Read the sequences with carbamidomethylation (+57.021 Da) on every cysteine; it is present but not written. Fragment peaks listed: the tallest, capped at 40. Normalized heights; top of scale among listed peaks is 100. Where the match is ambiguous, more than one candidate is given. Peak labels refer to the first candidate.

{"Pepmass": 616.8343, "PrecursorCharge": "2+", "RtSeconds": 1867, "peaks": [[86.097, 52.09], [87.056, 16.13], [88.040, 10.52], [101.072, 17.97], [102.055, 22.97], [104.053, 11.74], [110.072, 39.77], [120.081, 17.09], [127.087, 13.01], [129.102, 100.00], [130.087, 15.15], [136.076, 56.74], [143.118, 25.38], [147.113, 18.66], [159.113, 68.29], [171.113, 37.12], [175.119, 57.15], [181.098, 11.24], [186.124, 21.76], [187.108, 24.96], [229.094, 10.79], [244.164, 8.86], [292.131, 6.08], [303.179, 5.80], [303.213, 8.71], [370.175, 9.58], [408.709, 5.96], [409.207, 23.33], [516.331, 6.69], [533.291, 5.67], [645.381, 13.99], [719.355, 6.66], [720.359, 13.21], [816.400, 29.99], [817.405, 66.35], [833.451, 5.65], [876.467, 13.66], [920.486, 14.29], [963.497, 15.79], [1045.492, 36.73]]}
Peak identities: 175.119 y1 | 516.331 y4 | 645.381 y5 | 876.467 y8 | 963.497 y9 | 171.113 b2 | 143.118 a2 | 86.097 imm L/I | 102.055 imm E
Top hit: AVVSSGSELGK[Carbamyl]R
Assignment confidence: 40%
Precursor neutral mass: 1231.654 Da

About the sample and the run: Sample source (organism): Dreissena polymorpha. The digesting enzyme was trypsin. The experiment used Q Exactive as its mass spectrometer.